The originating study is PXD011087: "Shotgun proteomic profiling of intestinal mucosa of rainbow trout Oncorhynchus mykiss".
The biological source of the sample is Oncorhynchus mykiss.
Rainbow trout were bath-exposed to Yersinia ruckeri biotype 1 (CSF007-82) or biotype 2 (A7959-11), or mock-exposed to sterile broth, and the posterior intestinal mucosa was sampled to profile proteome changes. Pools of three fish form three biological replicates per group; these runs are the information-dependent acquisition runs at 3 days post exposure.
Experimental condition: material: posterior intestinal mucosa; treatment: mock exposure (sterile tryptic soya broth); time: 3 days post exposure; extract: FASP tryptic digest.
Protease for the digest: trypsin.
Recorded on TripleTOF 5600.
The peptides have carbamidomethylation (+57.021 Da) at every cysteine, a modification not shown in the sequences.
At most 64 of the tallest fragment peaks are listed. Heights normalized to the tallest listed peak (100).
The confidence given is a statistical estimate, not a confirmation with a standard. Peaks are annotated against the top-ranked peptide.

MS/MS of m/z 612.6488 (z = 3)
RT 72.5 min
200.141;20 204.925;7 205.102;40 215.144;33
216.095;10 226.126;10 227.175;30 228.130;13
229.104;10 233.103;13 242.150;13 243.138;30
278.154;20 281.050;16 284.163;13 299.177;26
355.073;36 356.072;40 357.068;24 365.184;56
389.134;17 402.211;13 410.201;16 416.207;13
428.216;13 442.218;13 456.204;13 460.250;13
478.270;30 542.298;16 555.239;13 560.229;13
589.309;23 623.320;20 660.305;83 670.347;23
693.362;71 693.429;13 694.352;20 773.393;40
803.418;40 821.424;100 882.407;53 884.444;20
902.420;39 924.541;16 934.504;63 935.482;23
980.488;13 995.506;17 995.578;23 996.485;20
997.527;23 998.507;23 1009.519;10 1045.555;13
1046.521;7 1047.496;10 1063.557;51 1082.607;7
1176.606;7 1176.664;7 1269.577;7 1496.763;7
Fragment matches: 205.102 = a2, 242.150 = internal LQ, 278.154 = y2, 365.184 = y3, 402.211 = y7-H2O^2, 428.216 = internal QGLE, 460.250 = y4-H2O, 478.270 = y4, 589.309 = y5-NH3, 660.305 = b6, 693.362 = y6, 773.393 = b7, 803.418 = y7-H2O, 821.424 = y7, 902.420 = b8, 934.504 = y8, 1045.555 = y9-H2O, 1046.521 = y9-NH3, 1063.557 = y9, 1176.606 = y10
Peptide candidates:
1. TMQGLEIELQSQLSMK (very high)
Chemical formula: C77H134N20O27S2
Matched intensity: 48%
Measured neutral mass: 1834.925 Da